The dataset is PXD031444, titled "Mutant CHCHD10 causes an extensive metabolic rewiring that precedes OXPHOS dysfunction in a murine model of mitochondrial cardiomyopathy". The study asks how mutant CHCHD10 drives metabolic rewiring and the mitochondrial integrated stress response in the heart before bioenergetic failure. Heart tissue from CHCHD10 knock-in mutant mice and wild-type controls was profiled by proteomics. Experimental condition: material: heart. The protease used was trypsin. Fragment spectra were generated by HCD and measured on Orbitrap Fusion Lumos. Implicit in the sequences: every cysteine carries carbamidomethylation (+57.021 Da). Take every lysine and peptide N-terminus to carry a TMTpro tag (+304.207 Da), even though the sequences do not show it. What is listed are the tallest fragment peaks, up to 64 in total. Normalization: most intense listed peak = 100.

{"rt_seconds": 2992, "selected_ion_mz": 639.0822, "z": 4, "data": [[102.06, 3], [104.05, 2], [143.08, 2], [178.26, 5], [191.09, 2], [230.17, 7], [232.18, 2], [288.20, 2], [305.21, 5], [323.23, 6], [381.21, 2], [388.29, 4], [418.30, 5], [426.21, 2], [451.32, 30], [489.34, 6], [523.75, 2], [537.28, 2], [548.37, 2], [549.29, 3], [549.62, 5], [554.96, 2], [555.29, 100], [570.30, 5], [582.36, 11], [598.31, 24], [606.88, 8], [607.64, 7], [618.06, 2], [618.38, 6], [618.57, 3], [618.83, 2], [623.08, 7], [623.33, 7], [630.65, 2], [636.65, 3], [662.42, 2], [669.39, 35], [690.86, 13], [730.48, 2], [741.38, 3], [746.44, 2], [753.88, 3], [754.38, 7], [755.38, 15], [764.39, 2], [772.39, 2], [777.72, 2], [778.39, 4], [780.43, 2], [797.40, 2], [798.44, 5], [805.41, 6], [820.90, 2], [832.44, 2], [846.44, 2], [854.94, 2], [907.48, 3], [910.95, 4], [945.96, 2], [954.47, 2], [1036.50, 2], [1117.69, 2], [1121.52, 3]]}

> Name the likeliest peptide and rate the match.
1) LAEQAERYDEM(+15.99)VESMK: 90%

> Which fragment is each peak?
102.06 = imm(E), 104.05 = imm(M), 305.21 = cleaved tag, 418.30 = b1, 451.32 = y1, 489.34 = b2, 582.36 = y2, 618.38 = b3, 623.08 = parent-CH4SO++++, 623.33 = parent-CH4SO++++ isotope, 669.39 = y3, 690.86 = b9++, 746.44 = b4, 755.38 = b10++, 780.43 = y4-H2O, 798.44 = y4

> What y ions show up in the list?
y1, y2, y3 and y4.

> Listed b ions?
b1, b2, b3, b4, b9 and b10.

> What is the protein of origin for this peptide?
14-3-3 protein epsilon (Ywhae, P62259), residues 13 to 28.

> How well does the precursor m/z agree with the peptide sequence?
With a calculated m/z of 639.0760, the error comes to +9.7 ppm.